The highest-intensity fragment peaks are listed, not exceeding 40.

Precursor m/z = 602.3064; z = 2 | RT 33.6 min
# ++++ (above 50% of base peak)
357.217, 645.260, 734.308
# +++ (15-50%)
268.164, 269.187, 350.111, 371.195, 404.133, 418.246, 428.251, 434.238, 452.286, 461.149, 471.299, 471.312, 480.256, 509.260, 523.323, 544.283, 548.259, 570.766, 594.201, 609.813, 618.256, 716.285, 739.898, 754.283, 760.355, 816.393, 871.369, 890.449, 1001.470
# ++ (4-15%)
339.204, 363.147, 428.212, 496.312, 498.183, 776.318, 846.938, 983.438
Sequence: ATIAIADC[Carbamidomethyl]GQLA (high)
Mass error: +1.4 ppm
Intensity explained: 48%
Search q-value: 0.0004
Protein match: Peptidyl-prolyl cis-trans isomerase (CHLRE_01g002300v5, A8JD64)
Position in protein: 161-172
Species: Chlamydomonas reinhardtii
Precursor neutral mass: 1202.598 Da
Residues whose order the peaks leave open: A1-A4, A6-D7, G9-Q10, L11-A12
Peak identities:
  268.164 b(3)-H2O
  339.204 b(4)-H2O
  357.217 b(4)
  371.195 y(4)-NH3
  452.286 b(5)-H2O
  461.149 int(DC[Carbamidomethyl]GQ)
  523.323 b(6)-H2O
  548.259 y(5)
  645.260 y(6)-H2O
  734.308 y(7)
  816.393 b(8)
  1001.470 b(10)

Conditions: Organism of origin: Chlamydomonas reinhardtii. Peptides were generated by digestion with trypsin. MS/MS acquired on Q Exactive.